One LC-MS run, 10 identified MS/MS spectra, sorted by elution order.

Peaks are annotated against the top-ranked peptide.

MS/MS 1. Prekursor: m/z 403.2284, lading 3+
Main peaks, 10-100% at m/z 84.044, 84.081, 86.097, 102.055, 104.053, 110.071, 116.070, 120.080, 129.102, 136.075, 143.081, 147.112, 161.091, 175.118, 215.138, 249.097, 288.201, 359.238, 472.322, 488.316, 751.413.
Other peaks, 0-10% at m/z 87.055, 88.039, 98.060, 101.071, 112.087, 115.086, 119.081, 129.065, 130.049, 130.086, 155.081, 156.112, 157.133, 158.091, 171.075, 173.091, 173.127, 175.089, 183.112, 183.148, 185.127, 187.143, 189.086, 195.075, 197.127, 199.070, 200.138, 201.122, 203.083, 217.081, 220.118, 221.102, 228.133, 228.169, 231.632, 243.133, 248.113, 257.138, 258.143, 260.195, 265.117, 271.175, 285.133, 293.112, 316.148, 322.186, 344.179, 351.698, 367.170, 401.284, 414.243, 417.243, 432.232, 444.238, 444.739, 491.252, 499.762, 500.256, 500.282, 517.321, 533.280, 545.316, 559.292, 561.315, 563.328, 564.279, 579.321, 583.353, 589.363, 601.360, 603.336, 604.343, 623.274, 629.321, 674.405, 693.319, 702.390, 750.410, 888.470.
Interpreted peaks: {"y1": 175.118, "y2": 288.201, "y3": 359.238, "y4": 472.322, "y5": 601.360, "b2": 228.169, "y1-NH3": 158.091, "y2-NH3": 271.175, "y5-H2O": 583.353, "E-H2O immonium": 84.044, "K-NH3 immonium": 84.081, "L/I immonium": 86.097, "E immonium": 102.055, "R-NH3 immonium": 112.087, "Y immonium": 136.075}
Proposed peptide: VKYESELAIR (99%)
Formula: C54H90N14O17
Calculated mass: 1206.6608 Da
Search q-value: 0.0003

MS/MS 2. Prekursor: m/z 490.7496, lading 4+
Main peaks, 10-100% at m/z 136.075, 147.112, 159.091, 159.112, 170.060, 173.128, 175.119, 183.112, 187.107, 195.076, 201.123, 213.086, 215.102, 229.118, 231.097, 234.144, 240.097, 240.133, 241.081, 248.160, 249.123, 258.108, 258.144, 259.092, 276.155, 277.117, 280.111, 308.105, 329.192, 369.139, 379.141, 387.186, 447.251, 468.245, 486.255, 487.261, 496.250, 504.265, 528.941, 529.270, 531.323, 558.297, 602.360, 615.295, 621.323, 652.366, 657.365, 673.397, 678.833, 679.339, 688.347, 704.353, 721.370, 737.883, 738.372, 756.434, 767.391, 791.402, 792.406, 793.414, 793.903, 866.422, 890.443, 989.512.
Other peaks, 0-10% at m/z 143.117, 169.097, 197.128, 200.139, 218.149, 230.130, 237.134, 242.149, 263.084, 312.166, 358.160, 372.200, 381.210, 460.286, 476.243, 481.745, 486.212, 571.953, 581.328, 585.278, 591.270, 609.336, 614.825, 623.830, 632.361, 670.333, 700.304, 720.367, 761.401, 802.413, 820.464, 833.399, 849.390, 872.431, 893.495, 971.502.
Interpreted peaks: {"y1": 147.112, "y2": 276.155, "y4": 504.265, "y5": 632.361, "y6": 761.401, "y7": 890.443, "y8": 989.512, "y10(2+)": 623.830, "y11(2+)": 688.347, "y12(2+)": 737.883, "b2": 229.118, "b3": 358.160, "y2-H2O": 258.144, "y3-H2O": 387.186, "y4-H2O": 486.255, "y6-H2O(2+)": 372.200, "y7-H2O": 872.431, "y8-H2O": 971.502, "y10-H2O(2+)": 614.825, "y11-H2O(2+)": 679.339, "a2": 201.123}
Proposed peptide: VEEQVEEKVEEKVEEK (99%)
Formula: C83H138N20O34
Calculated mass: 1958.9684 Da
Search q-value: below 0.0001

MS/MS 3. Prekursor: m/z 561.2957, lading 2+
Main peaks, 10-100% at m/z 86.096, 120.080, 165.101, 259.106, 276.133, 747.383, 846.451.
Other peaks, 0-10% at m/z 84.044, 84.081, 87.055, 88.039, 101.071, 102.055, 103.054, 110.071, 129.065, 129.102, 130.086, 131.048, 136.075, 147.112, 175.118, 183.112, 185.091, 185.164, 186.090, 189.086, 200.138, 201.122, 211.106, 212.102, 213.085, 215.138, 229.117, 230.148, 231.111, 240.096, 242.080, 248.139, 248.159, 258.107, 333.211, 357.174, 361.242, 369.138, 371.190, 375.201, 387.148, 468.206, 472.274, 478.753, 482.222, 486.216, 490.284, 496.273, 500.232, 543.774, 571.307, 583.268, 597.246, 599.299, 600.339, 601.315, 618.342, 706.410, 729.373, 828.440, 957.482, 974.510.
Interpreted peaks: {"y1": 147.112, "y2": 248.159, "y3": 361.242, "y4": 490.284, "y5": 618.342, "y6": 747.383, "y7": 846.451, "y8": 974.510, "b2": 276.133, "b3": 375.201, "y1-H2O": 129.102, "y1-NH3": 130.086, "y2-H2O": 230.148, "y4-H2O": 472.274, "y5-NH3": 601.315, "y6-H2O": 729.373, "y7-H2O": 828.440, "y8-NH3": 957.482, "y8-H2O(2+)": 478.753, "b2-NH3": 259.106, "a2": 248.139, "VE-CO internal": 201.122, "VE-H2O internal": 211.106, "LT internal": 215.138, "VE internal": 229.117, "EQ-H2O internal": 240.096, "EQ internal": 258.107, "QVE internal": 357.174, "EQE-H2O internal": 369.138, "QEL internal": 371.190, "EQE internal": 387.148, "VEQE internal": 486.216, "EQEL internal": 500.232, "E-H2O immonium": 84.044, "K-NH3 immonium": 84.081, "L/I immonium": 86.096, "Q immonium": 101.071, "E immonium": 102.055, "F immonium": 120.080}
Proposed peptide: FQVEQELTK (99%)
Formula: C50H80N12O17
Calculated mass: 1120.5764 Da
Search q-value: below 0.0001

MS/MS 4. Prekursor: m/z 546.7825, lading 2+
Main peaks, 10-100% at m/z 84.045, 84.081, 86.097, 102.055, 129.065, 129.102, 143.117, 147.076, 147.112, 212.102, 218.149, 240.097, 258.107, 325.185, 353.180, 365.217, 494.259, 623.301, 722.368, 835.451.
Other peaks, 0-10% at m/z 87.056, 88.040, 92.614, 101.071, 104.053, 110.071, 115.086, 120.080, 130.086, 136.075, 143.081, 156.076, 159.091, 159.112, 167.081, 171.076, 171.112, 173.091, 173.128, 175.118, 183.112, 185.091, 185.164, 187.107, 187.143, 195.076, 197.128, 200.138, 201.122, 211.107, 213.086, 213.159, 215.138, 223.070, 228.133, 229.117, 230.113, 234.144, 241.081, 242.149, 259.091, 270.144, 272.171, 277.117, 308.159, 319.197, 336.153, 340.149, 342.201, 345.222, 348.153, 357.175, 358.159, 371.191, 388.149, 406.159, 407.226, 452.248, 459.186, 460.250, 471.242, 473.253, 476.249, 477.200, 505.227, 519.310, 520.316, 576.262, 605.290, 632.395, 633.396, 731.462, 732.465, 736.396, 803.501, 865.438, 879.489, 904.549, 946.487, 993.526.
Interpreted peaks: {"y1": 147.112, "y2": 218.149, "y3": 365.217, "y4": 494.259, "y5": 623.301, "y6": 722.368, "y7": 835.451, "b2": 258.107, "b3": 371.191, "y1-H2O": 129.102, "y1-NH3": 130.086, "y2-H2O": 200.138, "y2-NH3": 201.122, "y4-H2O": 476.249, "y5-H2O": 605.290, "y8-NH3": 946.487, "y8-H2O(2+)": 473.253, "b2-H2O": 240.097, "b2-NH3": 241.081, "b3-H2O": 353.180, "b4-H2O": 452.248, "a1": 102.055, "a2": 230.113, "IV-CO internal": 185.164, "VE-H2O internal": 211.107, "IV internal": 213.159, "VE internal": 229.117, "QI internal": 242.149, "EE internal": 259.091, "EF internal": 277.117, "VEE-H2O internal": 340.149, "IVE internal": 342.201, "EFA internal": 348.153, "VEE internal": 358.159, "EEF-H2O internal": 388.149, "EEF internal": 406.159, "IVEE internal": 471.242, "VEEF internal": 505.227, "E-H2O immonium": 84.045, "K-NH3 immonium": 84.081, "L/I immonium": 86.097, "Q immonium": 101.071, "F immonium": 120.080}
Proposed peptide: EQIVEEFAK (99%)
Formula: C49H77N11O17
Calculated mass: 1091.5499 Da
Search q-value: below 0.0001

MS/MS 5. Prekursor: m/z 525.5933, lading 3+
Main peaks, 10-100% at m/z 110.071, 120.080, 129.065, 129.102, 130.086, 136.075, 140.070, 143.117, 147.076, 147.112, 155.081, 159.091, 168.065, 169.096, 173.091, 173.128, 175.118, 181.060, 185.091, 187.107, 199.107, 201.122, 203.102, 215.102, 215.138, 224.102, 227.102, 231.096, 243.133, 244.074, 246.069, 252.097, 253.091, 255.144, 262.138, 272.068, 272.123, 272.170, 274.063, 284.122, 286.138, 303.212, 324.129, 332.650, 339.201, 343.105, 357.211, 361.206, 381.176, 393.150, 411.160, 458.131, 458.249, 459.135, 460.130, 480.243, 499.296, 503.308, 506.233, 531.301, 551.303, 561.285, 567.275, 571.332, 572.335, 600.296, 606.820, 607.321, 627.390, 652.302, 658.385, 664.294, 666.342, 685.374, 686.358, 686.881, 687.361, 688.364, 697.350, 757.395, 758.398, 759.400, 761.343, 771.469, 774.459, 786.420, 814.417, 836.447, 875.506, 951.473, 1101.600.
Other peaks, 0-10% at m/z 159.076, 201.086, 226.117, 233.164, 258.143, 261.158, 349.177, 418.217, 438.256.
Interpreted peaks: {"y1": 147.112, "y5(2+)": 284.122, "y6": 664.294, "y6(2+)": 332.650, "y7": 761.343, "y7(2+)": 381.176, "b3": 418.217, "b4": 531.301, "b6": 685.374, "b7": 814.417, "y1-H2O": 129.102, "y1-NH3": 130.086, "y2-NH3": 187.107, "y6-CH4SO": 600.296, "y7-CH4SO": 697.350, "y7-CH4SO(2+)": 349.177, "a4": 503.308, "a7": 786.420, "F immonium": 120.080}
Proposed peptide: RFNLPGEPPESM[Oxidation]GK (90%)
Formula: C68H107N19O22S
Calculated mass: 1573.7559 Da
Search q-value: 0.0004

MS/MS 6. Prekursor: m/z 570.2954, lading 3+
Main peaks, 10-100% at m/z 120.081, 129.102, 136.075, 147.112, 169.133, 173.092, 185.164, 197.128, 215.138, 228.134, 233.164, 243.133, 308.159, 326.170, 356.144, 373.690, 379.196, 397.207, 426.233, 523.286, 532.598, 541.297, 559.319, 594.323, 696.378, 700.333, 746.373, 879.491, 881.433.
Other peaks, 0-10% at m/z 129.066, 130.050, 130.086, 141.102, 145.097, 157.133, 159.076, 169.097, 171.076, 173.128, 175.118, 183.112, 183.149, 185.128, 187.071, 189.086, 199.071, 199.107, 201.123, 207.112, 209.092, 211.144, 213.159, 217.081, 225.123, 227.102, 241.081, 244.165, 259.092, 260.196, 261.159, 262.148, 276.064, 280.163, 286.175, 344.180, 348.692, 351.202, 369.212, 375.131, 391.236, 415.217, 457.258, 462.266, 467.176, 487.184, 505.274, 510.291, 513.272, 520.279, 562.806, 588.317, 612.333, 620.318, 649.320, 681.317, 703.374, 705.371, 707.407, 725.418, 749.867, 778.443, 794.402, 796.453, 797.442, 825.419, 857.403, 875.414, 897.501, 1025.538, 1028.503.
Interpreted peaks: {"y1": 175.118, "y2": 262.148, "y4": 462.266, "y5": 559.319, "y5(2+)": 280.163, "y6": 696.378, "y6(2+)": 348.692, "y7": 825.419, "y9": 1025.538, "y9(2+)": 513.272, "y10(2+)": 562.806, "y11(2+)": 620.318, "y12(2+)": 700.333, "y13(2+)": 749.867, "y14(3+)": 532.598, "b2": 211.144, "a2": 183.149}
Proposed peptide: LPVC[Carbamidomethyl]DVSLEHPSISR (90%)
Formula: C73H121N21O24S
Calculated mass: 1707.8614 Da
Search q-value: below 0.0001

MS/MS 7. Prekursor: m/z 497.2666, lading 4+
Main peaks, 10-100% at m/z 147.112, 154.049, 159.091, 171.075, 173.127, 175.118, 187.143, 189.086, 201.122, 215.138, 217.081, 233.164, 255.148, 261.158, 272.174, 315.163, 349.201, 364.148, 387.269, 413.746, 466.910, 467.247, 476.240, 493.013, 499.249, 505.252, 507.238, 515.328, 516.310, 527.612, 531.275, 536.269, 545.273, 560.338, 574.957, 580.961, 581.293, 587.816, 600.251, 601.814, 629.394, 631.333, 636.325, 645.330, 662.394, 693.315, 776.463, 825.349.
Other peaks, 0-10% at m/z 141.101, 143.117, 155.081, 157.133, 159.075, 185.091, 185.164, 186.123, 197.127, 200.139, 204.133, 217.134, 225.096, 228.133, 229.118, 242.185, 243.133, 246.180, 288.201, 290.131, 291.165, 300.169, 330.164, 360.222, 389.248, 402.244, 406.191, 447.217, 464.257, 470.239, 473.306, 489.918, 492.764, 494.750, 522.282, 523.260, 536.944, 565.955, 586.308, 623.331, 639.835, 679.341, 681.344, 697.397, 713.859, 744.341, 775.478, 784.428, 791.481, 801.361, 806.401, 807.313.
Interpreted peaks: {"y1": 147.112, "y2": 246.180, "y3": 360.222, "y4": 473.306, "y5": 560.338, "y6": 697.397, "y6(2+)": 349.201, "y7": 784.428, "b8(2+)": 494.750, "b9(2+)": 545.273, "b10(2+)": 601.814, "b11(2+)": 645.330, "b12(2+)": 713.859, "b12(3+)": 476.240, "b13(3+)": 505.252, "b15(3+)": 580.961, "b6-NH3": 801.361, "b9-H2O(2+)": 536.269, "b11-H2O(2+)": 636.325, "prec-H2O(4+)": 492.764, "prec-NH3(4+)": 493.013, "SLN internal": 315.163, "b15(3+) 13C": 581.293}
Proposed peptide: DRDRFQLGTLSHSLNVK (99%)
Formula: C85H140N28O27
Calculated mass: 1985.0443 Da
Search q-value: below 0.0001
Apparently also in the isolation window: SEFLEVLR [z=2] - y1 175.118, b2 217.081, y2 288.201, b3 364.148, y3 387.269, y4 516.310, y5 629.394, y6 776.463

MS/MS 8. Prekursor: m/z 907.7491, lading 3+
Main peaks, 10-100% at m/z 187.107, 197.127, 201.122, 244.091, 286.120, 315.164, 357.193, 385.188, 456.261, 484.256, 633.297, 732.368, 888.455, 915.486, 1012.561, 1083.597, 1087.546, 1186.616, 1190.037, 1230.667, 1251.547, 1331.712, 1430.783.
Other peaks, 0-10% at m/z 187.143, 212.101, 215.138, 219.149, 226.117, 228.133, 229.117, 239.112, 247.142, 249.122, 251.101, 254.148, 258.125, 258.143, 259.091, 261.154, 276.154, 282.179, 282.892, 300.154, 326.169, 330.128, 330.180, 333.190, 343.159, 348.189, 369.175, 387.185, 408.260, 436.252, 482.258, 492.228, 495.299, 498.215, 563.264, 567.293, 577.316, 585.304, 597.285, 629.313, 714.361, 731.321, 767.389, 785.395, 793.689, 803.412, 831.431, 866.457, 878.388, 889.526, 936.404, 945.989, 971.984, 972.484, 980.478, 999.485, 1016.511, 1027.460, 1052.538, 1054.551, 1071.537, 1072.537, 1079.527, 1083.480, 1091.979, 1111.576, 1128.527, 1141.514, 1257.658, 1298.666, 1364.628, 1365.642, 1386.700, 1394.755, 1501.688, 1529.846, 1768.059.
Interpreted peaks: {"y2": 276.154, "y4": 492.228, "y5": 563.264, "y8": 936.404, "y11": 1251.547, "y12": 1364.628, "y13": 1501.688, "y17(2+)": 1027.460, "y18(2+)": 1091.979, "y19(2+)": 1141.514, "y20(2+)": 1190.037, "b3": 244.091, "b4": 343.159, "y2-H2O": 258.143, "y3-H2O": 387.185, "a4": 315.164, "y12 13C": 1365.642}
Proposed peptide: AGDVPVEFEEFHLSEVQNMASEEK (99%)
Formula: C118H177N29O43S
Calculated mass: 2720.2276 Da
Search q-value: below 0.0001
Apparently also in the isolation window: VFTLDSLGYEAEVGAIHPGGTTAAVGGK [z=3] - b2 247.142, y3 261.154, b3 348.189, y11 915.486, y12 1052.538

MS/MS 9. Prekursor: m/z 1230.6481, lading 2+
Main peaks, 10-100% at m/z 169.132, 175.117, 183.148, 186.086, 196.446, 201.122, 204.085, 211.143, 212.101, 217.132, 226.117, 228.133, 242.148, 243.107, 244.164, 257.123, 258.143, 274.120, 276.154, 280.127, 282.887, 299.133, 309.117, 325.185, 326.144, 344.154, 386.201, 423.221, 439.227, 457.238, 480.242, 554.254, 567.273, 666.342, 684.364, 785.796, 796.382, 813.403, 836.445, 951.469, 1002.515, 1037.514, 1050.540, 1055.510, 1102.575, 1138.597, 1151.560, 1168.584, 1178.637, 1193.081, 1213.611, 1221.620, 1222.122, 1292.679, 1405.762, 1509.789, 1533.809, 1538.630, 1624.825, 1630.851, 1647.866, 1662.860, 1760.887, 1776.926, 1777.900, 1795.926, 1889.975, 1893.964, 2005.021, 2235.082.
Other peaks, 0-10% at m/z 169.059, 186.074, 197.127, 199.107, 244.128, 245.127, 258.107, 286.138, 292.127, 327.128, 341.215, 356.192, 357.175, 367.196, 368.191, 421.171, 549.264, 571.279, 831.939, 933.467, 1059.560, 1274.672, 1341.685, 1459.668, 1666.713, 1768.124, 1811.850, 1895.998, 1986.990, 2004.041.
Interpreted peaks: {"y2": 276.154, "y3": 423.221, "y4": 480.242, "y5": 567.273, "y6": 666.342, "y8": 836.445, "y9": 951.469, "y10": 1050.540, "y11": 1178.637, "y12": 1292.679, "y13": 1405.762, "y14": 1533.809, "y15": 1647.866, "y17": 1889.975, "y18": 2004.041, "y18(2+)": 1002.515, "y20(2+)": 1102.575, "b2": 186.086, "b3": 257.123, "b4": 344.154, "b5": 457.238, "b6": 571.279, "b7": 684.364, "b8": 813.403, "b10": 1055.510, "b11": 1168.584, "b14": 1509.789, "b15": 1624.825, "y2-H2O": 258.143, "y5-H2O": 549.264, "y9-H2O": 933.467, "y12-H2O": 1274.672, "y15-NH3": 1630.851, "y18-NH3": 1986.990, "b2-NH3": 169.059, "b4-H2O": 326.144, "b4-NH3": 327.128, "b5-H2O": 439.227, "b6-NH3": 554.254, "b8-NH3": 796.382, "b11-NH3": 1151.560, "b17-NH3": 1777.900, "prec-H2O(2+)": 1221.620, "prec-NH3(2+)": 1222.122, "SL internal": 201.122, "VSG-H2O internal": 226.117, "LN internal": 228.133, "QI internal": 242.148, "NQ internal": 243.107, "VSG internal": 244.128, "DGL internal": 286.138, "SGF internal": 292.127, "LNL internal": 341.215, "NQI internal": 356.192, "NLE internal": 357.175, "NASL internal": 386.201, "SGFE internal": 421.171}
Proposed peptide: ANASLNLENQINKVDGLVSGFEK (90%)
Formula: C106H174N30O37
Calculated mass: 2459.2656 Da
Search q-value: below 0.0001

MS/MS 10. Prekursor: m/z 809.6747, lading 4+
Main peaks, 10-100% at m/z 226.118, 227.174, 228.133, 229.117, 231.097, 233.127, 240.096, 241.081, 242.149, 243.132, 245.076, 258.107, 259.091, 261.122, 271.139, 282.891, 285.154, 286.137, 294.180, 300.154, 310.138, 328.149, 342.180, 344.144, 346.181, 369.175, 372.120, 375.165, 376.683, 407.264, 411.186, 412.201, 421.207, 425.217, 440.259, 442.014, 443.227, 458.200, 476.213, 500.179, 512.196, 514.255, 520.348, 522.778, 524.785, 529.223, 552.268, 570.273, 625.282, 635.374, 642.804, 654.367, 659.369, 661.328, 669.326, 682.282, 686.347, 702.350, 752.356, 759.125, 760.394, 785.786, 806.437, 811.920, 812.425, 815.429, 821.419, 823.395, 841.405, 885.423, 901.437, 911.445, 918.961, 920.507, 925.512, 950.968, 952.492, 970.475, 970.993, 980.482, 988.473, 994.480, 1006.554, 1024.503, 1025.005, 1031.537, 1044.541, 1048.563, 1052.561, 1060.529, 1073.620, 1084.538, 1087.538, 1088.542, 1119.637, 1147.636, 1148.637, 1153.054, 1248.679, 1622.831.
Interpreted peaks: {"y2": 294.180, "y3": 407.264, "y4": 520.348, "y5": 635.374, "y8": 920.507, "y9": 1048.563, "y9(2+)": 524.785, "y10": 1147.636, "y11": 1248.679, "y14": 1622.831, "y14(2+)": 811.920, "b2": 243.132, "b5": 570.273, "b8": 911.445, "y9-NH3": 1031.537, "b5-H2O": 552.268, "b9-H2O": 994.480, "VGN internal": 271.139, "GNL internal": 285.154, "GDI internal": 286.137, "PTE-H2O internal": 310.138, "PTE internal": 328.149, "PPF internal": 342.180, "DID internal": 344.144, "PYN internal": 375.165, "PPFT internal": 443.227, "PYNT internal": 476.213, "PPFTAF internal": 661.328, "PTEPPF internal": 669.326, "y14(2+) 13C": 812.425, "y10 13C": 1148.637}
Proposed peptide: ELPTEPPFTAFVGNLPYNTVQGDIDIIFK (90%)
Formula: C152H227N33O45
Calculated mass: 3234.6489 Da
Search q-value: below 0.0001

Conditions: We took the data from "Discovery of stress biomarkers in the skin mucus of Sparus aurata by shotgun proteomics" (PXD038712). Organism: Sparus aurata. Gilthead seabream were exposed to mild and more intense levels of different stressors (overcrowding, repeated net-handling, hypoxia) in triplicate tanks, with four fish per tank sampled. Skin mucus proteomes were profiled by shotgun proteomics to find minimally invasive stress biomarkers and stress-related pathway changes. Experimental condition: material: skin mucus; treatment: hypoxia. Protein digestion was performed with trypsin. Acquisition instrument: Q Exactive.